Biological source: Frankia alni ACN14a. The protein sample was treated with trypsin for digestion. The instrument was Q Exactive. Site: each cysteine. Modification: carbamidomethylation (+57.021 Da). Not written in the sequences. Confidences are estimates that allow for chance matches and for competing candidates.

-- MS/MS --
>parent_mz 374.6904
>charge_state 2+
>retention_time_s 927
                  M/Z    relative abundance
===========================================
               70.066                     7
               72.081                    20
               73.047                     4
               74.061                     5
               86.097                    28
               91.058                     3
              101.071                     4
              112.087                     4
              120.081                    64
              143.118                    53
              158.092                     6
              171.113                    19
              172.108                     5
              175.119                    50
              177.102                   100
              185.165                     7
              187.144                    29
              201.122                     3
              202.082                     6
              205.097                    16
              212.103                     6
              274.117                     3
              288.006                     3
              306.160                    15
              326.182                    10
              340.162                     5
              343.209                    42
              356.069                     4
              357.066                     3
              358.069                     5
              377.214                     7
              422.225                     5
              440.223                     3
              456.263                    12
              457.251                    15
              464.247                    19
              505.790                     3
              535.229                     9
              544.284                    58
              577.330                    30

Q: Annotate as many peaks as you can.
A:
mz,ion
70.066,imm(P)
112.087,imm(R-NH3)
120.081,imm(F)
158.092,y1-NH3
175.119,y1
177.102,a2
202.082,int SN
205.097,b2
212.103,int NP
274.117,b3-H2O
326.182,y3-NH3
343.209,y3
440.223,y4-NH3
457.251,y4
544.284,y5

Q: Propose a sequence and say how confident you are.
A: GFSNPAR (0.99)

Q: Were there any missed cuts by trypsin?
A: Zero.

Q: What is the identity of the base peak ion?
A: At m/z 177.102 the ion is a2, which denotes the first 2 residues (GF), charge 1+, minus CO.